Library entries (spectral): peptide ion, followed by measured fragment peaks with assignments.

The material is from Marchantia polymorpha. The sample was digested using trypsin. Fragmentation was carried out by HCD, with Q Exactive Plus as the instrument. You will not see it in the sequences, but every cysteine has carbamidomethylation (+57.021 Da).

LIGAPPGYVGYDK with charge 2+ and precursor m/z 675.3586
101.071 2
110.602 2
110.610 5
110.720 1
118.673 1
120.081 2
124.838 2
129.102 3 y1-H2O
130.086 3 y1-NH3
136.076 2 imm. Y
140.963 1
147.113 5 y1
169.097 1 int(AP)
171.112 4 int(IG)
175.118 2
183.113 1
183.148 1
185.164 2
197.128 1
199.107 1
199.180 67 a2
211.144 2
214.119 2
215.138 2
225.195 3
226.118 2 int(GAP)
227.175 24 b2
228.134 1
231.935 1
242.149 10 int(IGA)
253.191 5
262.139 2 y2
284.196 49 b3
310.211 2
327.238 15 a4
339.201 2 int(IGAP)
355.233 9 b4
415.197 2 int(PPGY)
424.288 1
449.718 6 y8^2
473.665 1
482.223 6 y4
486.271 1
498.169 2
498.244 48 y9^2
514.263 4 int(PPGYV)
535.613 1
550.257 1
571.289 2 int(PPGYVG)
581.288 5 y5
623.804 3
642.323 1
706.349 2
734.346 4
744.348 2 y6
752.327 3
801.375 7 y7
849.376 12
862.414 2
867.387 8
898.427 22 y8
977.468 6 y9-H2O
995.480 100 y9
995.656 1
1066.522 2 y10
1121.568 1
1123.297 2
1123.540 33 y11
1236.609 1
Reliability: 99%

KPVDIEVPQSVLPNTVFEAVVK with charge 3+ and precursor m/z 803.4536
104.052 3
115.085 8
120.081 3 imm. F
122.622 7
122.734 3
129.102 6 y1-H2O
130.085 2 y1-NH3
136.075 8
147.113 5 y1
159.112 3 int(SV-CO)
169.133 2
187.107 2 int(SV)
198.123 4 int(PQ-CO)
201.123 3 int(TV)
211.142 2 int(LP)
212.102 9 int(PN)
226.118 22 int(PQ)
229.117 3 int(DI)
243.133 2 int(IE)
246.180 5 y2
295.139 29 int(PQS-H2O)
312.154 5 int(PVD)
313.150 16 int(PQS)
345.247 2 y3
347.191 2
358.160 2 int(DIE)
366.214 3
384.224 4
394.207 9
412.218 12 int(VPQS)
416.286 6 y4
425.236 2 int(PVDI)
426.234 2 int(LPNT)
439.752 3 b8^2
447.222 2 int(VFEA)
457.228 2 int(VDIE)
473.765 2
482.775 4
488.760 2
497.763 3
503.781 7 b9^2
507.287 2
524.793 2
525.301 6 int(PQSVL)
531.289 2
533.301 2
538.291 40 b10-H2O^2
543.302 10 y10-H2O^2
545.328 5 y5
546.290 2
547.296 20 b10^2
552.307 37 y10^2
553.326 6
554.276 4 int(PVDIE)
559.286 3 int(PNTVF)
573.828 5
582.830 3
587.825 15 b11-H2O^2
596.830 6 b11^2
603.839 6
608.849 11 y11^2
653.352 8 int(PVDIEV)
682.376 8 b6
688.325 4 int(PNTVFE)
692.396 14 y6
704.341 2
741.353 3
753.453 4 a7
759.364 6
763.430 3 b7-H2O
781.443 66 b7
791.462 8 y7
814.452 2 y15^2
835.497 2
840.419 3
841.409 3
849.506 2
850.466 2 b16-NH3^2
858.433 10
874.455 2
892.512 9 y8
931.471 8
940.479 2
949.531 2
957.504 6
1006.555 14 b9
1030.537 2
1075.575 17 b10-H2O
1077.597 2
1085.615 3
1086.592 4
1093.585 12 b10
1103.606 100 y10
1174.647 4 b11-H2O
1192.654 18 b11
1206.671 2
1216.690 17 y11
1305.738 15 b12
1315.780 2
1402.782 4 b13
Reliability: 99%

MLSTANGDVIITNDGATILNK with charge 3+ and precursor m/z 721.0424
101.071 10
102.055 8
104.053 16 imm. M
120.081 37
129.102 51 y1-H2O
130.065 13
130.086 23 y1-NH3
136.076 27
147.113 51 y1
157.133 8
159.113 9
169.097 12
172.115 23
173.129 17 int(LS-CO)
175.119 24
183.114 16 int(LS-H2O)
185.165 11 int(VI-CO)
187.108 12 int(DV-CO)
187.144 21 int(IT-CO)
197.128 13 int(IT-H2O)
199.181 17 int(II-CO)
200.139 23 int(LN-CO)
201.124 25 int(LS)
203.065 11
212.104 11
213.160 9 int(VI)
215.102 10 int(DV)
215.139 23 int(IT)
216.098 16 int(TN)
217.136 91 a2
226.117 11
227.176 9 int(II)
228.134 18 int(LN)
229.118 16
233.129 8
244.128 8 y2-NH3
245.131 36 b2
246.180 11
261.156 47 y2
268.164 9
272.086 13
286.141 20
287.098 9 int(NGD)
290.098 13
331.126 16 int(TND)
332.160 12 b3
345.214 9
357.176 12
374.240 55 y3
414.271 40
415.196 8 b4-H2O
441.172 9
445.203 9
459.183 13
487.324 22 y4
504.238 10
535.286 30
554.253 8
582.271 8
588.371 29 y5
606.811 21
618.292 8 b6
634.362 9
638.274 9
645.281 8
711.846 8
716.426 49 y7
763.399 10
772.331 10 b8-H2O
777.453 9
778.447 18
786.388 8
790.339 34 b8
831.452 38 y8
845.440 11
853.390 18
854.373 11
871.401 23 b9-H2O
889.411 37 b9
896.416 10
909.460 8
910.463 21
928.475 11 y9-NH3
945.502 66 y9
966.453 8
979.450 10
984.485 18 b10-H2O
985.472 13 b10-NH3
1002.497 27 b10
1028.539 12 y10-H2O
1029.520 20 y10-NH3
1038.510 11
1039.508 18
1043.455 13
1046.545 100 y10
1142.621 13
1159.631 52 y11
1212.591 15
1239.621 9
1272.714 8 y12
Reliability: 99%

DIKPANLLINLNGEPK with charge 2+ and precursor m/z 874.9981
102.055 3 imm. E
104.053 3
110.072 3
120.081 8
129.102 100 y1-H2O
130.065 3
136.075 10
143.118 3
147.113 10 y1
154.755 3
155.082 2
155.118 2
159.092 12
169.097 4
171.113 4
175.119 12
178.053 2
183.113 3
185.165 2
186.087 3
197.128 3
199.108 3
199.181 6
200.139 15
201.123 10 a2
213.086 2
214.118 2
215.139 4
217.082 2
223.108 12
226.155 4 y2-H2O
227.102 4
227.176 4
228.134 15
229.117 3 b2
230.113 4
234.143 2
243.133 3
244.165 23 y2
251.101 13
272.172 12
283.141 4 int(PAN)
284.197 6
327.202 6
380.145 16
385.223 4
396.224 2 int(PANL)
398.242 3
406.197 2
430.230 2 y4
432.221 4
509.310 4 int(PANLL)
513.241 2
528.327 3
544.276 3 y5
628.338 5
646.355 3
684.883 2
688.385 3 y13-NH3^2
696.891 8 y13^2
740.348 2
752.434 4 b7
759.436 3
760.943 22 y14^2
771.397 9 y7
817.488 7 y15^2
844.473 3
858.506 2
866.491 5 prec-NH3^2
884.481 8 y8
970.540 3
997.566 8 y9
1043.584 3
1069.608 2
1072.560 4
1110.644 4 y10
1148.598 3
1149.619 6
1158.602 3
1215.540 2
1219.582 3
1224.680 4 y11
1236.630 3
1249.648 5
1250.640 6
1255.662 19
1269.716 4
1270.702 3
1279.532 4
1286.592 3
1349.576 3
1350.571 5
1351.572 5
1357.601 2
1363.687 2
1375.747 4 y13-NH3
1392.783 54 y13
1393.132 3
1421.608 3
1505.822 4 b14
Reliability: 99%